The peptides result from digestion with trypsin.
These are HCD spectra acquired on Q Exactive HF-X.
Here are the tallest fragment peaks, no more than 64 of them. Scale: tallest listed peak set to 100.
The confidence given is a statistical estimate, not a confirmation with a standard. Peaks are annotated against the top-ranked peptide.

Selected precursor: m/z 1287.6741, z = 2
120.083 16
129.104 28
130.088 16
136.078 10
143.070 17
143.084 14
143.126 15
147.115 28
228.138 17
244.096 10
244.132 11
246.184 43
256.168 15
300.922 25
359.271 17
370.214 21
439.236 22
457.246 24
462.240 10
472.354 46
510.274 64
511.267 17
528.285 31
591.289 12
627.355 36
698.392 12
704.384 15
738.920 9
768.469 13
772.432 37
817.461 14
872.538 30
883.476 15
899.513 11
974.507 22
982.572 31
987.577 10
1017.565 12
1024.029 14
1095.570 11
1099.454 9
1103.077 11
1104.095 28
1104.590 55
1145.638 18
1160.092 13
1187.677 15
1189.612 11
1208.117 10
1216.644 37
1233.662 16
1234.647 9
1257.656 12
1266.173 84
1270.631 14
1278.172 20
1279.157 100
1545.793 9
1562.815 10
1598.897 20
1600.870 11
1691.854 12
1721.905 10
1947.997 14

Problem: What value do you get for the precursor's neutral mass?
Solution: The m/z less the proton mass (1.00728), all multiplied by 2, is 2573.334 Da.

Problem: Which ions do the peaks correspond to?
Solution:
m/z 1279.157: p-NH3++
m/z 510.274: b5-H2O
m/z 472.354: y4
m/z 246.184: y2
m/z 1216.644: y22++
m/z 627.355: b6
m/z 528.285: b5
m/z 872.538: y7
m/z 147.115: y1
m/z 129.104: y1-H2O
m/z 457.246: b4
m/z 974.507: y17++
m/z 439.236: b4-H2O
m/z 370.214: b3
m/z 228.138: int LN
m/z 359.271: y3
m/z 120.083: F immonium
m/z 130.088: y1-NH3
m/z 256.168: b2
m/z 1187.677: y10
m/z 883.476: b9
m/z 143.084: b1
m/z 1947.997: y17
m/z 1024.029: y18++
m/z 1160.092: y21++
m/z 698.392: b7
m/z 1103.077: y20++
m/z 244.096: int EN
m/z 462.240: int NFSL
m/z 1562.815: y13
m/z 1208.117: y22-NH3++
m/z 1545.793: y13-NH3

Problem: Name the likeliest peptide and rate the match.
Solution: [Carbamyl]-VLNSAVANAENNFSLDREDLIVK - fairly confident, 90%

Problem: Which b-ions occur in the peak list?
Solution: b1, b2, b3, b4, b5, b6, b7 and b9.

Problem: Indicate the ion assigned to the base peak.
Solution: m/z 1279.157, ion p-NH3++, the whole peptide after loss of ammonia.

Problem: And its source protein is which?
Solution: Large ribosomal subunit protein uL22 (rplV, A0AB35G097, Leuconostoc gelidum), residues 55 to 77.

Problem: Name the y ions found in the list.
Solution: y1, y2, y3, y4, y7, y10, y13, y17, y18, y20, y21 and y22.